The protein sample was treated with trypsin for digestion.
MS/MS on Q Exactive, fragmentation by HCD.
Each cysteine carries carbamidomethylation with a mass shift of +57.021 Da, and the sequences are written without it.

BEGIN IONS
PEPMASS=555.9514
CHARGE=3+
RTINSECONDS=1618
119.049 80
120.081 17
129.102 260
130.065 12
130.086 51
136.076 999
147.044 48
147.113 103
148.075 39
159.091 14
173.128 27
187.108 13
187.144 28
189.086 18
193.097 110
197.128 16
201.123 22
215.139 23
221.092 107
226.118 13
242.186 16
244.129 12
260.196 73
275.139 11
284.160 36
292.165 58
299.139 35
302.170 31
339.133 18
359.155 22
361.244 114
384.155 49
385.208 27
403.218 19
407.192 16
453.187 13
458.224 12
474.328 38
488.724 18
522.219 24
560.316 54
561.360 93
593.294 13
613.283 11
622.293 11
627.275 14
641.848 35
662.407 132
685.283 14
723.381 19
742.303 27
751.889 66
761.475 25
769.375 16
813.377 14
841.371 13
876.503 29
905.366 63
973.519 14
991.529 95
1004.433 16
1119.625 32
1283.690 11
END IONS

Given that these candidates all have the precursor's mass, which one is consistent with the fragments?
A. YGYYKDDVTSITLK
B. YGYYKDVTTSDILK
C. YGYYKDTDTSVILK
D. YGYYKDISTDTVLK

A. Count of matched b and y ions: 19 for A, 12 for B, 12 for C and 11 for D.

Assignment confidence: confident
Peak identities: 147.113 y1, 260.196 y2, 361.244 y3, 474.328 y4, 561.360 y5, 662.407 y6, 761.475 y7, 876.503 y8, 991.529 y9, 1119.625 y10, 560.316 y10^2, 641.848 y11^2, 723.381 y12^2, 751.889 y13^2, 221.092 b2, 384.155 b3, 905.366 b7, 453.187 b7^2, 1004.433 b8, 129.102 y1-H2O, 130.086 y1-NH3, 242.186 y2-H2O, 973.519 y9-H2O, 193.097 a2, 173.128 VT-CO internal, 187.144 IT-CO internal, 189.086 TS internal, 197.128 IT-H2O internal, 201.123 VT internal, 215.139 IT internal, 244.129 KD internal, 284.160 TSI-H2O internal, 292.165 YK internal, 302.170 TSI internal, 359.155 KDD internal, 403.218 TSIT internal, 407.192 YKD internal, 458.224 KDDV internal, 522.219 YKDD internal, 136.076 imm. Y